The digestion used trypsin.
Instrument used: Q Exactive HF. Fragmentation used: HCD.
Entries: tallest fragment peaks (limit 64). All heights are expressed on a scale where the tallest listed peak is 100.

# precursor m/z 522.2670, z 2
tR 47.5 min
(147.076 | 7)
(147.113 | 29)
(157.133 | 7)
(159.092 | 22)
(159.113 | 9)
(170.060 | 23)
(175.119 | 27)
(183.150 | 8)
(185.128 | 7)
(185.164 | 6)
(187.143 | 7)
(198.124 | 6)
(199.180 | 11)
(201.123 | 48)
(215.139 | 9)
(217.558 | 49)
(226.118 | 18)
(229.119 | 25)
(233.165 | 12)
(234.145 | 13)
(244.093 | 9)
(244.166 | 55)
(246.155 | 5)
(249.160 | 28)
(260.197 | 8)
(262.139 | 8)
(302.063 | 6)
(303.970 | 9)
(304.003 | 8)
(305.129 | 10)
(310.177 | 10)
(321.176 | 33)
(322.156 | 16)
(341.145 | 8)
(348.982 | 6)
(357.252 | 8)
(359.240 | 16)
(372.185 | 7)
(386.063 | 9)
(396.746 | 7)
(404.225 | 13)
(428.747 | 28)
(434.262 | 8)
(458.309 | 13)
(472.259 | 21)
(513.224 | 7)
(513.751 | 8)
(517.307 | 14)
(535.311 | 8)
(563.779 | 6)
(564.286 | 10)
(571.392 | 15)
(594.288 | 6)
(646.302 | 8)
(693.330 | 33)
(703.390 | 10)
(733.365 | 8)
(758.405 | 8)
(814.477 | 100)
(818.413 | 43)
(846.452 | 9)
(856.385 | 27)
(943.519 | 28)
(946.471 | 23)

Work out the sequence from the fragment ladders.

Neutral mass 1042.519 Da (precursor m/z 522.2670, 2+).

Reading from the C-terminal end, the y series starts at water plus a proton (19.018):
y1 175.119: +156.101 = R
y2 246.155: +71.036 = A
y4 404.225: +158.070 = possibly A + S, or G + T
y5 517.307: +113.082 = L/I
y6 703.390: +186.083 = W
y7 818.413: +115.023 = D
y8 946.471: +128.058 = Q
Remaining mass between the last y ion and MH+: 97.06 = P

b ions read from the N-terminal end; the starting point is a proton (1.007):
b2 226.118: +225.111 = possibly P + Q
b3 341.145: +115.027 = D

Sequence with mass gaps: PQDWL<gap 158.070>AR. L is written for L/I.

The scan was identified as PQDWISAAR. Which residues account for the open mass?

- SA: calculated 158.069, observed 158.070
The whole peptide comes to 1042.520 Da, against 1042.519 measured.

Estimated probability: 0.99
Peak annotations:
ion	m/z
y1	175.119
y2	246.155
y4	404.225
y5	517.307
y6	703.390
y7	818.413
y8	946.471
b2	226.118
b3	341.145
a2	198.124
precursor-NH3^2+	513.751
imm W	159.092